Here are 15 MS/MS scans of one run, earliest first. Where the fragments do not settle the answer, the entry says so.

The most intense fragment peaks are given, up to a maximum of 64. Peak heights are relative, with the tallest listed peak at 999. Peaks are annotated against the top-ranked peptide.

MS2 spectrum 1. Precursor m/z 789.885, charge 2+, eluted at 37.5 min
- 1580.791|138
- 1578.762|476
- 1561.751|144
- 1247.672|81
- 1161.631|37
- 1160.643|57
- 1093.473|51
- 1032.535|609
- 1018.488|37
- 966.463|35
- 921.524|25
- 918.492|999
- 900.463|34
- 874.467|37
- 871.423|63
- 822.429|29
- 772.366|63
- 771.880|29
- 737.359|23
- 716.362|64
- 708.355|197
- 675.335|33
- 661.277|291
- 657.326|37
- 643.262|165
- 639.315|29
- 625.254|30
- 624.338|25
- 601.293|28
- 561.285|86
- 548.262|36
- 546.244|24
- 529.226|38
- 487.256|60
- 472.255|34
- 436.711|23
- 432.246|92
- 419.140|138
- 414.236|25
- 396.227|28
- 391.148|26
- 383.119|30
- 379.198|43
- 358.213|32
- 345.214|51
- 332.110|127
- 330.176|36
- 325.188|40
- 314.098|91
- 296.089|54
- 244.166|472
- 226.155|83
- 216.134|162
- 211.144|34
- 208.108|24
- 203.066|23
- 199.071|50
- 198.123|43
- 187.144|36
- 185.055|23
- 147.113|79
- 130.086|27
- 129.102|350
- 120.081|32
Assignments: 147.11 (y1 +K) | 244.17 (y2 +P) | 345.21 (y3 +T) | 432.25 (y4 +S) | 561.29 (y5 +E) | 708.36 (y6 +F) | 918.49 (y8 +PL) | 1032.54 (y9 +N) | 1160.64 (y10 +K) | 1247.67 (y11 +S) | 624.34 (y11^2) | 203.07 (b2 +[Formyl]-SS) | 332.11 (b3 +E) | 419.14 (b4 +S) | 661.28 (b6 +KN) | 871.42 (b8 +PL) | 1018.49 (b9 +F) | 129.10 (y1-H2O) | 130.09 (y1-NH3) | 226.16 (y2-H2O) | 414.24 (y4-H2O) | 185.06 (b2-H2O) | 314.10 (b3-H2O) | 529.23 (b5-H2O) | 643.26 (b6-H2O) | 391.15 (a4) | 1578.76 (prec) | 198.12 (int(SK-H2O)) | 211.14 (int(PL)) | 216.13 (int(SK)) | 325.19 (int(NPL)) | 330.18 (int(SKN)) | 358.21 (int(PLF)) | 472.26 (int(NPLF)) | 487.26 (int(PLFE)) | 675.34 (int(PLFEST)) | 120.08 (F immonium)
Possible identities: {"[Formyl]-SSESKNPLFESTPK": 0.80, "anything else": 0.20}

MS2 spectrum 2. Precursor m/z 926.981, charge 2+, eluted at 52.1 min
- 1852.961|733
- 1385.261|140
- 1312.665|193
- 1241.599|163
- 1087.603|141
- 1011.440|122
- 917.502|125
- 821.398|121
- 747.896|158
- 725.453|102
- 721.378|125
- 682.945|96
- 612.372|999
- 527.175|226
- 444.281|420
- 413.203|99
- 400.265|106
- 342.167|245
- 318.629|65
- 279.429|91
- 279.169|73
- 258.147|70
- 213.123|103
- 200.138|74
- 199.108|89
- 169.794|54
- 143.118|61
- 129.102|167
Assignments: 444.28 (y4) | 612.37 (y6 +PA) | 725.45 (y7 +I) | 1312.67 (y12) | 213.12 (b2 +[Formyl]-IA) | 342.17 (b3 +E) | 413.20 (b4 +A) | 1241.60 (b11) | 129.10 (y1-H2O) | 747.90 (y14-NH3^2) | 1852.96 (prec) | 199.11 (int(PT)) | 200.14 (int(AK))
Possible identities: {"[Formyl]-IAEAKDEDEVIPAPTVK": 0.35, "anything else": 0.65}

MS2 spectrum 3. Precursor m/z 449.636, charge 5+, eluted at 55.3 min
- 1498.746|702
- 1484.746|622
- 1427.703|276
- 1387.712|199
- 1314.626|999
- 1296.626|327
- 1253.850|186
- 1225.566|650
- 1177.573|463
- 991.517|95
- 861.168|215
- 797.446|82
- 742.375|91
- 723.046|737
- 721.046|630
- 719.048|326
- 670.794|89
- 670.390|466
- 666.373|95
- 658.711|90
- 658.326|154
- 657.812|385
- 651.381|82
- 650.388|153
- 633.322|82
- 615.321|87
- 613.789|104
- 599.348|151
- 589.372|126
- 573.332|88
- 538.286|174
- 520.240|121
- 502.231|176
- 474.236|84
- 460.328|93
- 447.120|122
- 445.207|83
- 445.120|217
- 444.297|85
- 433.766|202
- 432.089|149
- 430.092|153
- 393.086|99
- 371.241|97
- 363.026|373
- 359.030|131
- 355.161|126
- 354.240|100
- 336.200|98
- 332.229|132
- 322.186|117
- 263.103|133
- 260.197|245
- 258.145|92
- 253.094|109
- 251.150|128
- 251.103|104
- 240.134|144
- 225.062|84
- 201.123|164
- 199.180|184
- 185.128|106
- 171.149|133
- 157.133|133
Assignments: 332.23 (y3 +GKK) | 460.33 (y4 +K) | 589.37 (y5 +E) | 991.52 (y9) | 1177.57 (y11 +GE) | 1314.63 (y12 +H) | 657.81 (y12^2) | 1427.70 (y13 +L) | 1498.75 (y14 +A) | 263.10 (b2 +FD) | 520.24 (b5 +LGS) | 633.32 (b6 +L) | 1296.63 (y12-H2O) | 502.23 (b5-H2O) | 615.32 (b6-H2O) | 240.13 (int(LGS-H2O)) | 258.15 (int(LGS)) | 322.19 (int(ALH))
Possible identities: {"FDLGSLLALHGEGS[Formyl]TEEKGKK": 0.50, "FDLGSLLALHGEGST[Formyl]EEKGKK": 0.35, "anything else": 0.15}
Protein match: Small ribosomal subunit protein eS1 (RPS1, P40910)

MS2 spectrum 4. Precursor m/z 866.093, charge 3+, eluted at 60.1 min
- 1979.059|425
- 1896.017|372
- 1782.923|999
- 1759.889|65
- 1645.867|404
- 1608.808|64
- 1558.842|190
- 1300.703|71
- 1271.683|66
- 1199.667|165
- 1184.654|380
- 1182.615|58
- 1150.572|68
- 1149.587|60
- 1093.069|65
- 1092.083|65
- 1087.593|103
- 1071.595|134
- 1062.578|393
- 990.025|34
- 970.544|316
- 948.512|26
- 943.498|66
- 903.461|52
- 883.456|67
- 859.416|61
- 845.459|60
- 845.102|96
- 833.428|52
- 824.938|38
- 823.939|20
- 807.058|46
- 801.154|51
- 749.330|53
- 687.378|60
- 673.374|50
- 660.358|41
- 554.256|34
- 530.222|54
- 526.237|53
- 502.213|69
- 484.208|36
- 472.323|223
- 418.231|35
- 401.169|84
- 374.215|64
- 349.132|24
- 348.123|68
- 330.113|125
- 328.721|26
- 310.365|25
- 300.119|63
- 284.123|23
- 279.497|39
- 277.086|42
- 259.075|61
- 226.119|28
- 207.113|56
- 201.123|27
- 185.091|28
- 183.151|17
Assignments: 472.32 (y4) | 687.38 (y11^2) | 1558.84 (y13 +GQ) | 1645.87 (y14 +S) | 1782.92 (y15 +H) | 1896.02 (y16 +I) | 948.51 (y16^2) | 883.46 (y15-NH3^2) | 1979.06 (y17-CH4SO) | 207.11 (a2)
Possible identities: {"YADGFM[Oxidation]IHSGQPTRD[Carbamidomethyl]FIDIAIR": 0.20, "YADGFM[Oxidation]IHSGQPTRDFID[Carbamidomethyl]IAIR": 0.15, "anything else": 0.65}

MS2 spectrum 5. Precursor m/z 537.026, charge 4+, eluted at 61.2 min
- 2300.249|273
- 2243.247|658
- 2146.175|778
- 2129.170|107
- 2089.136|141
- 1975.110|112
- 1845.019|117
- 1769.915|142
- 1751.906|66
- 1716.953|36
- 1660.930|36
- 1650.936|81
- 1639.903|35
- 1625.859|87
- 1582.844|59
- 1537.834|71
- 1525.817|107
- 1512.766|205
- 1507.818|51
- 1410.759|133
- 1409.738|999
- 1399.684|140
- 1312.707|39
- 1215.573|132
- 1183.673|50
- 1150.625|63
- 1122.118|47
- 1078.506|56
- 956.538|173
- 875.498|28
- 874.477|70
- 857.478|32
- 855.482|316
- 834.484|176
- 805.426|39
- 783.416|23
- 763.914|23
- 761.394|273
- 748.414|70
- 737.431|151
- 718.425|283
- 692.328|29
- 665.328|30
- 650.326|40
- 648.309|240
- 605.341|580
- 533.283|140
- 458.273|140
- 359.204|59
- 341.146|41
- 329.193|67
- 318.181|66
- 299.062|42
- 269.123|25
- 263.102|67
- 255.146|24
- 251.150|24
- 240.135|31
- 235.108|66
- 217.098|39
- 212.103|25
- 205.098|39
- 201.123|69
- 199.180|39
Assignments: 1078.51 (y10) | 1215.57 (y11 +H) | 1399.68 (y13 +AL) | 1512.77 (y14 +L) | 1625.86 (y15 +L) | 1769.92 (y17 +GS) | 263.10 (b2 +FD) | 1751.91 (y17-H2O) | 235.11 (a2)
Possible identities: {"FDLGSLLALHGEGSTEE[Carbamidomethyl]KGK": 0.10, "FDLGSLLALHGE[Carbamidomethyl]GSTEEKGK": 0.10, "FDLGSLLALHGEGSTE[Carbamidomethyl]EKGK": 0.10, "FDLGSLLALHGEGSTEEK[Carbamidomethyl]GK": 0.05, "anything else": 0.65}

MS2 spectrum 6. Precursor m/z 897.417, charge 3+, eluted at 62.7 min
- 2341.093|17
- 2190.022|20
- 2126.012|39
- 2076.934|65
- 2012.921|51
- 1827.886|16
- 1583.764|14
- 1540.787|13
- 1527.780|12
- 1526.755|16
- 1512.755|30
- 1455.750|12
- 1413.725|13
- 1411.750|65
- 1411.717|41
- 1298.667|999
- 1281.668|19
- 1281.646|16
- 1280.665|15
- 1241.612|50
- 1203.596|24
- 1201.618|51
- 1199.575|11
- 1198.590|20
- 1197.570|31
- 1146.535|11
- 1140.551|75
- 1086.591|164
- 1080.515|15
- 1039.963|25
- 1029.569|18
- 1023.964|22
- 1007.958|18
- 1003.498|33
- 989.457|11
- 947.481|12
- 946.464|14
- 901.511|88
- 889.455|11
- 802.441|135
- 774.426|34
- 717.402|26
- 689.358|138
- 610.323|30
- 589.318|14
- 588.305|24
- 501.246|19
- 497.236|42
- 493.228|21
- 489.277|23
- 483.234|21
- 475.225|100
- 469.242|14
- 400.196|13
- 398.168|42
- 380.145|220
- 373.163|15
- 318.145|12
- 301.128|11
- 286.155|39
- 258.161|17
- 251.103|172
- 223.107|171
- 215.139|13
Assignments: nothing assigned
Possible identities: unknown

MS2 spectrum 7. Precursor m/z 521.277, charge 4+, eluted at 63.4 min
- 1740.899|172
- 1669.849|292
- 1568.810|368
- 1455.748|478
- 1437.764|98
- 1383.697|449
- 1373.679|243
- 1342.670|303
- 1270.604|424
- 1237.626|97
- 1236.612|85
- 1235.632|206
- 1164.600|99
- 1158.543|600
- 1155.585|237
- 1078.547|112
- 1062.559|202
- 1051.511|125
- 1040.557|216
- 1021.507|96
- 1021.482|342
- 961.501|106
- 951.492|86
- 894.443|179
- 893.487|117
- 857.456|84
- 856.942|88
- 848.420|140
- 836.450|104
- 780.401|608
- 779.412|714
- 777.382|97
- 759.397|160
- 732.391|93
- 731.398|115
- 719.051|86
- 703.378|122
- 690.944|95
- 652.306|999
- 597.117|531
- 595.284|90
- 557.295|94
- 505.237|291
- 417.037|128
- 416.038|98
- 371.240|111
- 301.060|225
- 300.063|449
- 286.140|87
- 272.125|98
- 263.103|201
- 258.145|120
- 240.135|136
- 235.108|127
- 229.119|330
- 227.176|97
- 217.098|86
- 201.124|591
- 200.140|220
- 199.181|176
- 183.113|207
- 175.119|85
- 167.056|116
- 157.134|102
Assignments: 175.12 (y1 +R) | 505.24 (y4 +D[Carbamidomethyl]TG) | 652.31 (y5 +F) | 780.40 (y6 +K) | 893.49 (y7 +I) | 1040.56 (y8 +F) | 1155.59 (y9 +D) | 1270.60 (y10 +D) | 1383.70 (y11 +I) | 1568.81 (y13 +GK) | 1669.85 (y14 +T) | 557.30 (y14^3) | 1740.90 (y15 +A) | 229.12 (b2 +ID) | 201.12 (a2)
Possible identities: {"IDLATGKIDDFIKFD[Carbamidomethyl]TGR": 0.70, "anything else": 0.30}

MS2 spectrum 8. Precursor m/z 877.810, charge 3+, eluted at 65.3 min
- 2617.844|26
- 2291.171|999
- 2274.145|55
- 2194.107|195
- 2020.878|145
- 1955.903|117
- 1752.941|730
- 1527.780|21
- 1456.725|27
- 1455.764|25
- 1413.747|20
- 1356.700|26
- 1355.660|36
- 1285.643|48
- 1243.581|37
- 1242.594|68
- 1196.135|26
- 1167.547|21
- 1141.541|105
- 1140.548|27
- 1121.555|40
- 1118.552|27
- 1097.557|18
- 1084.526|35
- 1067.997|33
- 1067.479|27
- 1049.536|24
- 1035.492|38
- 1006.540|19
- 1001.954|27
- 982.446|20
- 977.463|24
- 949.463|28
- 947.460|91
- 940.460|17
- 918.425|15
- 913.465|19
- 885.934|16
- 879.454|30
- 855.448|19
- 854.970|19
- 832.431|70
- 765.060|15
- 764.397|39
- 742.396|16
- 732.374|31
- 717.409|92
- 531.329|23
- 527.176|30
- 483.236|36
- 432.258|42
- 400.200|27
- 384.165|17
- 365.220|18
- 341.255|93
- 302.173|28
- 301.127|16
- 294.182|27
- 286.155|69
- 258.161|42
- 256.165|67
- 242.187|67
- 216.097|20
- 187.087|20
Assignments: 294.18 (y2 +FK) | 365.22 (y3 +A) | 764.40 (y7) | 1006.54 (y9 +KN) | 1121.56 (y10 +D) | 732.37 (y13^2 +QTL) | 913.47 (y16^2 +QFS) | 2194.11 (y20) | 1097.56 (y20^2) | 2291.17 (y21 +P) | 242.19 (b2 +LK) | 341.26 (b3 +V) | 940.46 (y17-NH3^2) | 2274.15 (y21-NH3)
Possible identities: {"LKVPPSIAQFSQTLDKNT[Formyl]AAQAFK": 0.35, "anything else": 0.65}

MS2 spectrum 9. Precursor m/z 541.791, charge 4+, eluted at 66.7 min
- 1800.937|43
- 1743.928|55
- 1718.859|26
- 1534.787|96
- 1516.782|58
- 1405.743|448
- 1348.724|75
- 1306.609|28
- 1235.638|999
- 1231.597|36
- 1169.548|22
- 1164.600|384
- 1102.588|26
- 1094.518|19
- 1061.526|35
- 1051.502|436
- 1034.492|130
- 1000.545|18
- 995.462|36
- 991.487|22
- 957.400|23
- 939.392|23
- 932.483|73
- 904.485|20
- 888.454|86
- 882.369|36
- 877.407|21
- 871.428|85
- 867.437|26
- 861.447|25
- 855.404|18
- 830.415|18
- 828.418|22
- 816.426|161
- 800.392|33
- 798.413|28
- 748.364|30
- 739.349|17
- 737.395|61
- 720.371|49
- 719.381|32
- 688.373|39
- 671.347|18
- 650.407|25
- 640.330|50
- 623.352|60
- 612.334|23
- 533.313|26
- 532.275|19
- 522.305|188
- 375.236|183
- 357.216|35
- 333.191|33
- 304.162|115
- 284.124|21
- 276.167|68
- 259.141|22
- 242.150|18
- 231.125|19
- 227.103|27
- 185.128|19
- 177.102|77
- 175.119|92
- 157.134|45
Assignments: 175.12 (y1 +R) | 304.16 (y2 +E) | 532.28 (y4 +VE) | 688.37 (y5 +R) | 888.45 (y7 +AE) | 1164.60 (y9 +IY) | 1235.64 (y10 +A) | 1348.72 (y11 +I) | 1405.74 (y12 +G) | 1534.79 (y13 +E) | 1718.86 (y15 +SP) | 333.19 (b2 +[Carbamidomethyl]-FK) | 533.31 (b4 +LS) | 816.43 (b7 +PEG) | 1000.55 (b9 +IA) | 671.35 (y5-NH3) | 800.39 (y6-NH3) | 871.43 (y7-NH3) | 1034.49 (y8-NH3) | 1516.78 (y13-H2O) | 798.41 (b7-H2O) | 177.10 (a1) | 157.13 (int(IA-CO)) | 185.13 (int(IA)) | 227.10 (int(PE)) | 242.15 (int(GIA)) | 284.12 (int(PEG))
Possible identities: {"[Carbamidomethyl]-FKLSPEGIAIYAERVEER": 0.60, "FK[Carbamidomethyl]LSPEGIAIYAERVEER": 0.10, "anything else": 0.30}

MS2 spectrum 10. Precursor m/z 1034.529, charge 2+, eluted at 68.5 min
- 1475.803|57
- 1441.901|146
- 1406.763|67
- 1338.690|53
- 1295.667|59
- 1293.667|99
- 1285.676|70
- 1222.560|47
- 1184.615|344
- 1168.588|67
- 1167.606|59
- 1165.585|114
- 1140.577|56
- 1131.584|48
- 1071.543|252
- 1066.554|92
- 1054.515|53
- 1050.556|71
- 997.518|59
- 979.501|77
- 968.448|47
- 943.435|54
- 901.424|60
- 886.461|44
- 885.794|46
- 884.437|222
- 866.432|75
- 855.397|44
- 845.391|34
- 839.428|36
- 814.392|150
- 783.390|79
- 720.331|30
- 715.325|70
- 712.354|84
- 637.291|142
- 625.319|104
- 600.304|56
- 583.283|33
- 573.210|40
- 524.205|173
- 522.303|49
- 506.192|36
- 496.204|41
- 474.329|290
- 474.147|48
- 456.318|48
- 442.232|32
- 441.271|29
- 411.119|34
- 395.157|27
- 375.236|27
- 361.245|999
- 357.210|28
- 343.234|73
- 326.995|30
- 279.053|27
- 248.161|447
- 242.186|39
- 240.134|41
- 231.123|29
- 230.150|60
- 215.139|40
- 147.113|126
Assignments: 147.11 (y1 +K) | 248.16 (y2 +T) | 361.25 (y3 +L) | 474.33 (y4 +L) | 625.32 (y5 +C[Trioxidation]) | 712.35 (y6 +S) | 783.39 (y7 +A) | 884.44 (y8 +T) | 997.52 (y9 +I) | 242.19 (b2 +LK) | 357.21 (b3 +D) | 600.30 (b5 +EN) | 715.33 (b6 +D) | 814.39 (b7 +V) | 901.42 (b8 +S) | 1184.62 (b11 +GLI) | 230.15 (y2-H2O) | 343.23 (y3-H2O) | 456.32 (y4-H2O) | 866.43 (y8-H2O) | 1054.52 (b10-NH3) | 1338.69 (b13-H2O) | 215.14 (int(IT)) | 411.12 (int(TASC[Trioxidation])) | 474.15 (int(DEND))
Possible identities: {"LKDENDVSGLITASC[Trioxidation]LLTK": 0.90}
Formula: C86H150N22O34S
Monoisotopic mass: 2067.0406 Da
Intensity explained: 60%
Protein match: NADH-cytochrome b5 reductase 2 (MCR1, Q59M70)

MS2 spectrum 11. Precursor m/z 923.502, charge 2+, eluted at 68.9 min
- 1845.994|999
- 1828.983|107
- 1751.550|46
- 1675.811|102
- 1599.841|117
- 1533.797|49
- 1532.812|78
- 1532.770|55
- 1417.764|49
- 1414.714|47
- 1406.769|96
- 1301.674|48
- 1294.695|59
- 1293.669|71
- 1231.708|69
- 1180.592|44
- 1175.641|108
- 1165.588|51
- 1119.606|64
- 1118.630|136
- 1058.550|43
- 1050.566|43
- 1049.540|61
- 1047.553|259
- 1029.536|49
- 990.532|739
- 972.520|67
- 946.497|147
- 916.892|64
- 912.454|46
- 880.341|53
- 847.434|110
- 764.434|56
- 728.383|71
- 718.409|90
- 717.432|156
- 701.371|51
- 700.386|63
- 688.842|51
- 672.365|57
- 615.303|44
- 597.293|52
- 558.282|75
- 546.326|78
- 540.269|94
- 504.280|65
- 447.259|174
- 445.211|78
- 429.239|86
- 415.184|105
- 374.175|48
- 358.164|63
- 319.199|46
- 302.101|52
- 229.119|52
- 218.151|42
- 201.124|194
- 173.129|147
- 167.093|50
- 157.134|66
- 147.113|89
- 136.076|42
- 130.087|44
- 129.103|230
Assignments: 147.11 (y1 +K) | 218.15 (y2 +A) | 319.20 (y3 +T) | 447.26 (y5 +GA) | 546.33 (y6 +V) | 764.43 (y8 +FA) | 990.53 (y10 +PE) | 1118.63 (y11 +K) | 1231.71 (y12 +L) | 1417.76 (y13 +E[Carbamidomethyl]) | 1532.81 (y14 +D) | 201.12 (b2 +SL) | 429.24 (b4 +LD) | 615.30 (b5 +E[Carbamidomethyl]) | 728.38 (b6 +L) | 700.39 (b12^2) | 129.10 (y1-H2O) | 130.09 (y1-NH3) | 972.52 (y10-H2O) | 597.29 (b5-H2O) | 173.13 (a2) | 1845.99 (prec) | 374.18 (int(PEF)) | 415.18 (int(LDE[Carbamidomethyl])) | 445.21 (int(PEFA))
Possible identities: {"SLLDE[Carbamidomethyl]LKPEFAVGATAK": 0.75, "anything else": 0.25}

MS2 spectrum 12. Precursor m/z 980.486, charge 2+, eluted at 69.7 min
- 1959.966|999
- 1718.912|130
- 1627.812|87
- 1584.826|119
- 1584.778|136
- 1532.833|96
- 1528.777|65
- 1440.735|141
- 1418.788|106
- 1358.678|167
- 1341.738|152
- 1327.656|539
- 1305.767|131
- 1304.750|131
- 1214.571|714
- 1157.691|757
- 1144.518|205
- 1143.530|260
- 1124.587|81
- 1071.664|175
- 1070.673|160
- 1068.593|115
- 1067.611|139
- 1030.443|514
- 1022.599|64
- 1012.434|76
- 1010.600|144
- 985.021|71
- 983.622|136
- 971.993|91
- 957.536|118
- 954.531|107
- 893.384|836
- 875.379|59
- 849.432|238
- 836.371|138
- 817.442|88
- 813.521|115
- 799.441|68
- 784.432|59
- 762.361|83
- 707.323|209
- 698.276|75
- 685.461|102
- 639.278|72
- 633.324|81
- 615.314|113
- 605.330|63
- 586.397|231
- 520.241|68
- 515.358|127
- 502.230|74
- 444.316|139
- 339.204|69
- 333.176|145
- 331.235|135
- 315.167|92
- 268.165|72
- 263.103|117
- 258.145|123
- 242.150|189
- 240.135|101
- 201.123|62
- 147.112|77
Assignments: 147.11 (y1 +K) | 333.18 (y2 +E[Carbamidomethyl]) | 707.32 (y6) | 836.37 (y7 +E) | 893.38 (y8 +G) | 1030.44 (y9 +H) | 1143.53 (y10 +L) | 1214.57 (y11 +A) | 1327.66 (y12 +L) | 1440.74 (y13 +L) | 1584.78 (y15 +GS) | 849.43 (y16^2 +L) | 263.10 (b2 +FD) | 520.24 (b5 +LGS) | 633.32 (b6 +L) | 817.44 (b8 +LA) | 1627.81 (b16) | 315.17 (y2-H2O) | 875.38 (y8-H2O) | 1012.43 (y9-H2O) | 502.23 (b5-H2O) | 615.31 (b6-H2O) | 799.44 (b8-H2O) | 605.33 (a6) | 971.99 (prec-NH3^2) | 1959.97 (prec) | 201.12 (int(SL)) | 240.14 (int(LGS-H2O)) | 258.15 (int(LGS))
Possible identities: {"FDLGSLLALHGEGSTEE[Carbamidomethyl]K": 0.75, "anything else": 0.25}

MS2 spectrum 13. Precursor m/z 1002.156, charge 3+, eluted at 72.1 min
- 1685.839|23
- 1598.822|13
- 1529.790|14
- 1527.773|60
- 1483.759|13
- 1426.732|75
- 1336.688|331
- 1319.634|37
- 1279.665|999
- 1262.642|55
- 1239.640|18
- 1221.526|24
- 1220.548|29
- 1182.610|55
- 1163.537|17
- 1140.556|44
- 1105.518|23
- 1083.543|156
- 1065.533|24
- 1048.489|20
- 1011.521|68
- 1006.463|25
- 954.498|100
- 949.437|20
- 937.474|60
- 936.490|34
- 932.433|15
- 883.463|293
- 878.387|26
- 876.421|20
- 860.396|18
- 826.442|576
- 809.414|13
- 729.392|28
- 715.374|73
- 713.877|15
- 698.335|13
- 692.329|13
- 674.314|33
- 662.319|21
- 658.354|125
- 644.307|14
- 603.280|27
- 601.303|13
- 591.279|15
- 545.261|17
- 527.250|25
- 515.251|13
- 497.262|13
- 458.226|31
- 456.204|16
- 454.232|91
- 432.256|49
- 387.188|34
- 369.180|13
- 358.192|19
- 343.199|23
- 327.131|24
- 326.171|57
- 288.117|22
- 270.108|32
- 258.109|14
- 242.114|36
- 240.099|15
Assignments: 432.26 (y4) | 658.35 (y6 +PE) | 729.39 (y7 +A) | 826.44 (y8 +P) | 954.50 (y9 +Q) | 1083.54 (y10 +E) | 1182.61 (y11 +V) | 1279.67 (y12 +P) | 1426.73 (y13 +F) | 713.88 (y13^2) | 1527.77 (y14 +T) | 1598.82 (y15 +A) | 1685.84 (y16 +S) | 288.12 (b3 +ASE) | 387.19 (b4 +V) | 458.23 (b5 +A) | 545.26 (b6 +S) | 692.33 (b7 +F) | 878.39 (b8 +E[Carbamidomethyl]) | 1006.46 (b9 +Q) | 1105.52 (b10 +V) | 1220.55 (b11 +D) | 1319.63 (b12 +V) | 809.41 (y8-NH3) | 936.49 (y9-H2O) | 937.47 (y9-NH3) | 1065.53 (y10-H2O) | 1262.64 (y12-NH3) | 270.11 (b3-H2O) | 369.18 (b4-H2O) | 527.25 (b6-H2O) | 674.31 (b7-H2O) | 240.10 (int(EQ-H2O)) | 258.11 (int(EQ)) | 326.17 (int(PVE)) | 454.23 (int(PVEQ))
Possible identities: {"ASEVASFE[Carbamidomethyl]QVDVSATFPVEQPAPESGLR": 0.85, "anything else": 0.15}
Formula: C131H202N34O47
Monoisotopic mass: 3003.4462 Da
Intensity explained: 71%
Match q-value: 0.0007
Protein match: Large ribosomal subunit protein eL13 (RPL13, O59931)

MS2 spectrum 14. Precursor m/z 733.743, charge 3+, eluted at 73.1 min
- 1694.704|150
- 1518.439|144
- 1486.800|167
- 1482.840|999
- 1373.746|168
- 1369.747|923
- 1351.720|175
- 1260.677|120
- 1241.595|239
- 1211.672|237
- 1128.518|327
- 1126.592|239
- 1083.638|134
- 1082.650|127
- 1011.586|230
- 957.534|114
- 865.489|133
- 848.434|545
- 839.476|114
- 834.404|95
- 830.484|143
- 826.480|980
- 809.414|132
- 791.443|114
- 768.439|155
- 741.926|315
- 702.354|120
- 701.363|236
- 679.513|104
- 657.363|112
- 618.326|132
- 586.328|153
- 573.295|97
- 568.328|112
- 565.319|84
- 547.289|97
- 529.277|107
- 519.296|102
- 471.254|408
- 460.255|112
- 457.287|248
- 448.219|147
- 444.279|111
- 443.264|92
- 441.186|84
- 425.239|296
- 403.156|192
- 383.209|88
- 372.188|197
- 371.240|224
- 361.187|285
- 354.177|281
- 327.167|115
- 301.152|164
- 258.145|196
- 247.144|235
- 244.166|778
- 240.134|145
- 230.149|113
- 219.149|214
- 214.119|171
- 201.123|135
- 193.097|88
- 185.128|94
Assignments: 244.17 (y2 +PK) | 444.28 (y4 +SL) | 826.48 (y7 +PWV) | 1011.59 (y9 +GK) | 1082.65 (y10 +A) | 1211.67 (y11 +E) | 1369.75 (y13 +GT) | 1482.84 (y14 +I) | 741.93 (y14^2) | 791.44 (y15^2 +V) | 258.15 (b2 +[Carbamidomethyl]-LS) | 372.19 (b3 +N) | 471.25 (b4 +V) | 618.33 (b5 +F) | 830.48 (b7 +VI) | 1373.75 (b13) | 1351.72 (y13-H2O) | 240.13 (b2-H2O) | 354.18 (b3-H2O) | 230.15 (a2) | 443.26 (a4) | 201.12 (int(SL)) | 214.12 (int(NV)) | 219.15 (int(VF-CO)) | 247.14 (int(VF)) | 301.15 (int(SNV)) | 361.19 (int(NVF)) | 383.21 (int(PWV)) | 448.22 (int(SNVF)) | 460.26 (int(NVFV))
Possible identities: {"[Carbamidomethyl]-LSNVFVIGTEAGKPWVSLPK": 0.70, "anything else": 0.30}

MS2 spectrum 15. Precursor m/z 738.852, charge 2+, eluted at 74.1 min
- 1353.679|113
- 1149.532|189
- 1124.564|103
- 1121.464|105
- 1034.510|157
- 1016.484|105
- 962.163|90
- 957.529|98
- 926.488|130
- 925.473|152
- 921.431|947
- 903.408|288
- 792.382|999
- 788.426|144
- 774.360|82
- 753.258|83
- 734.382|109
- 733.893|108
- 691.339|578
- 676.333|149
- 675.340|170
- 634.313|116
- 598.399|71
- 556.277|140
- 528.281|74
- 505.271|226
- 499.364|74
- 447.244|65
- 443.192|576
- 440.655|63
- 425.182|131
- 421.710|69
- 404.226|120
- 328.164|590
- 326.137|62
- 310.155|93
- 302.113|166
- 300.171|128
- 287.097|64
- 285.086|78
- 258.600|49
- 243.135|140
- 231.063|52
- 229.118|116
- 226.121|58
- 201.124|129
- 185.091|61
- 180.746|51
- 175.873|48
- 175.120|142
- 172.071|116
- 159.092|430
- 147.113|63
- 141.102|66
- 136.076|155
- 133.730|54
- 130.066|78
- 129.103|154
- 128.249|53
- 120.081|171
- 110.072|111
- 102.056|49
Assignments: 175.12 (y1 +R) | 404.23 (y3 +TQ) | 505.27 (y4 +T) | 634.31 (y5 +E) | 691.34 (y6 +G) | 792.38 (y7 +T) | 921.43 (y8 +E) | 1034.51 (y9 +L) | 1149.53 (y10 +D) | 328.16 (b2 +[Formyl]-LW) | 443.19 (b3 +D) | 556.28 (b4 +L) | 774.36 (y7-H2O) | 903.41 (y8-H2O) | 1016.48 (y9-H2O) | 310.16 (b2-H2O) | 425.18 (b3-H2O) | 300.17 (a2) | 528.28 (a4) | 201.12 (int(DL-CO)) | 229.12 (int(DL)) | 243.14 (int(LE)) | 302.11 (int(WD)) | 102.06 (E immonium) | 159.09 (W immonium)
Possible identities: {"[Formyl]-LWDLETGETTQR": 0.85, "anything else": 0.15}
Formula: C63H97N17O24
Monoisotopic mass: 1475.6892 Da
Intensity explained: 66%
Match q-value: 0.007
Protein match: Small ribosomal subunit protein RACK1 (ASC1, P83774)

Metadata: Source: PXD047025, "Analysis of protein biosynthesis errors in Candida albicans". Sample origin: Candida albicans. Glass-bead lysis, then 12% SDS-PAGE with 8 gel fractions per lane and in-gel tryptic digestion. C18 nanoLC with a 92 min gradient on a Q Exactive, DDA top-10 HCD. Reinjections used exclusion lists of the most abundant peptides. Sample conditions: strain: T0; genotype: wild type; material: cells; medium: YPD; time: exponential phase (OD 1.0-1.5). Digestion: trypsin. Instrument = Q Exactive.